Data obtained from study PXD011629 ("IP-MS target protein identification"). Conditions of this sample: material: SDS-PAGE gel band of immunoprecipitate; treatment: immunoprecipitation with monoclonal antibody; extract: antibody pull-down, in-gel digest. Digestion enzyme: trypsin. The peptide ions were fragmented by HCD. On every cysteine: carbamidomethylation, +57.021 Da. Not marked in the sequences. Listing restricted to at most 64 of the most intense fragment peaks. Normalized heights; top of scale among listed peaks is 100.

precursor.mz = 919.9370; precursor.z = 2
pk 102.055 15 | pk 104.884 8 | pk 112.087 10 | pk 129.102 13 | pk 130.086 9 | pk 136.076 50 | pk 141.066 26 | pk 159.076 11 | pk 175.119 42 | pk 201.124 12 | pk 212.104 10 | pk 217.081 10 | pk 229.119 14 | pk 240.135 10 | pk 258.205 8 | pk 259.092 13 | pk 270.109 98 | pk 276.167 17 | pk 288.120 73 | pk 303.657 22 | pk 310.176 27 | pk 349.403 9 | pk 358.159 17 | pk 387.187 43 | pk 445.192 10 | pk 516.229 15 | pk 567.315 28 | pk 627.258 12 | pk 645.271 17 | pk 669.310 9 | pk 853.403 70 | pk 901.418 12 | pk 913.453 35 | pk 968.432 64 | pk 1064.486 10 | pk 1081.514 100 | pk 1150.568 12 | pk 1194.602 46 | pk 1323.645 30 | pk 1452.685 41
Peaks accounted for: 102.055 is imm E | 129.102 is y1-H2O | 130.086 is y1-NH3 | 136.076 is imm Y | 141.066 is b2-H2O | 159.076 is b2 | 201.124 is int. EV-CO | 217.081 is int. SE | 229.119 is int. EV | 259.092 is int. EE | 270.109 is b3-H2O | 288.120 is b3 | 310.176 is y2 | 358.159 is int. EVE | 387.187 is b4 | 445.192 is int. SEVE | 516.229 is b5 | 567.315 is y4 | 627.258 is b6-H2O | 645.271 is b6 | 853.403 is y7 | 968.432 is y8 | 1064.486 is y9-NH3 | 1081.514 is y9 | 1194.602 is y10 | 1323.645 is y11 | 1452.685 is y12
Shortlist:
1. ASEVEEILDGNDEKYK, probability 0.99
Mods: none; Molecular formula: C78H123N19O32; Matched intensity: 81%; Cleavages seen: 10 of 15; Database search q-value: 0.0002; From protein: SWI/SNF-related matrix-associated actin-dependent regulator of chromatin subfamily B member 1 (SMARCB1, Q12824); Location: 93-108; Organism: Homo sapiens; Neutral mass: 1837.859 Da